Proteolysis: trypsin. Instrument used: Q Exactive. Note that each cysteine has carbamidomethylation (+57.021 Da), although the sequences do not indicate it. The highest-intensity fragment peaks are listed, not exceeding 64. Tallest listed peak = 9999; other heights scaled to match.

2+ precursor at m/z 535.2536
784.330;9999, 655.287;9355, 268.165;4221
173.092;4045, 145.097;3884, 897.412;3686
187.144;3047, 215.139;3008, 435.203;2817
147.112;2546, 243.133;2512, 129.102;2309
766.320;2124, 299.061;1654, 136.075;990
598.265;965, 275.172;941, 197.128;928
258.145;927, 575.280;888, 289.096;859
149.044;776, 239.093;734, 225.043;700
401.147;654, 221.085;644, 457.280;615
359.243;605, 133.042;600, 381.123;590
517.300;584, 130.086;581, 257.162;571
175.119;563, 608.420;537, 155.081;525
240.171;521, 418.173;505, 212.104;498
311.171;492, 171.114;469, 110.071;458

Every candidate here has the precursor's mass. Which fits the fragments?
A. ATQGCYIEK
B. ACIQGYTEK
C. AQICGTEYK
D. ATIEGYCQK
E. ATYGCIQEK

Option: D; peptide: ATIEGYCQK. b and y ions matched: 3 for A, 1 for B, 1 for C, 8 for D and 4 for E.

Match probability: 99%
Labelled peaks: {"y1": 147.112, "y2": 275.172, "y3": 435.203, "y4": 598.265, "y5": 655.287, "y6": 784.330, "y7": 897.412, "b2": 173.092, "y1-H2O": 129.102, "y1-NH3": 130.086, "y2-H2O": 257.162, "y2-NH3": 258.145, "y3-NH3": 418.173, "y6-H2O": 766.320, "b2-H2O": 155.081, "b3-H2O": 268.165, "a2": 145.097, "internal TI-CO": 187.144, "internal TI-H2O": 197.128, "internal TI": 215.139, "internal IE": 243.133, "internal CQ": 289.096, "internal GYC": 381.123, "imm. C(cam)": 133.042, "imm. Y": 136.075}